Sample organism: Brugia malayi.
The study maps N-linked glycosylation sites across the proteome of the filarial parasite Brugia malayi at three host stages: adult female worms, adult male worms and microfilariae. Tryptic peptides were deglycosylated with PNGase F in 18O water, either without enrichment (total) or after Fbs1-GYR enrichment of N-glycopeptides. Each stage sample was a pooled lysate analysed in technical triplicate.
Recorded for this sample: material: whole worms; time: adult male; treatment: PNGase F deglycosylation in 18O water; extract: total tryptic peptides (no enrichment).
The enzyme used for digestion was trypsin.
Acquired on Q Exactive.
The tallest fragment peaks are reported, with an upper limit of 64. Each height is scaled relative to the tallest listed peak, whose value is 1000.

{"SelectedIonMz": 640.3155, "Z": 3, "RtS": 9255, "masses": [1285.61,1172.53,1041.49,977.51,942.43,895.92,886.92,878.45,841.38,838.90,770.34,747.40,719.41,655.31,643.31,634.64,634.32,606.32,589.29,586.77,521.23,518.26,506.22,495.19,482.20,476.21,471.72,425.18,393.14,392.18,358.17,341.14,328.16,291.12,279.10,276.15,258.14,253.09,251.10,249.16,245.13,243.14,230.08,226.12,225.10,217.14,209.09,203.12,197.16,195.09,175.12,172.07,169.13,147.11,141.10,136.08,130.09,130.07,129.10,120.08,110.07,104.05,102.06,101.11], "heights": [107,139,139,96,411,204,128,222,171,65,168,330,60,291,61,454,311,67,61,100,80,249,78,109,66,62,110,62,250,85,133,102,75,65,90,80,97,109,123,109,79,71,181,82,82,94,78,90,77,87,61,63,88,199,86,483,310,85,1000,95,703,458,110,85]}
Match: KNDYILMVTADHGNAEK, probability 0.99
Modifications: none; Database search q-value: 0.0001; Neutral mass: 1917.925 Da; Stretches of unproven order: G13-A15
Labelled peaks: 101.11 (a1); 102.06 (imm E); 104.05 (imm M); 110.07 (imm H); 129.10 (y1-18); 130.09 (y1-17); 136.08 (imm Y); 147.11 (y1); 172.07 (internal GN); 195.09 (internal HG); 217.14 (internal LM-28); 225.10 (internal DH-28); 226.12 (b2-17); 230.08 (internal ND); 243.14 (b2); 245.13 (internal LM); 251.10 (internal DY-28); 253.09 (internal DH); 258.14 (y2-18); 276.15 (y2); 279.10 (internal DY); 328.16 (y6^2); 341.14 (b3-17); 358.17 (b3); 392.18 (internal DYI); 393.14 (internal NDY); 425.18 (internal TADH); 471.72 (y9^2); 506.22 (internal NDYI); 518.26 (y5); 521.23 (b4); 586.77 (y11^2); 606.32 (a5); 634.32 (b5); 634.64 (parent-17^3); 643.31 (y12^2); 655.31 (y6); 719.41 (a6); 747.40 (b6); 770.34 (y7); 838.90 (y15^2); 841.38 (y8); 878.45 (b7); 886.92 (b16^2); 895.92 (y16^2); 942.43 (y9); 977.51 (b8); 1041.49 (y10); 1172.53 (y11); 1285.61 (y12)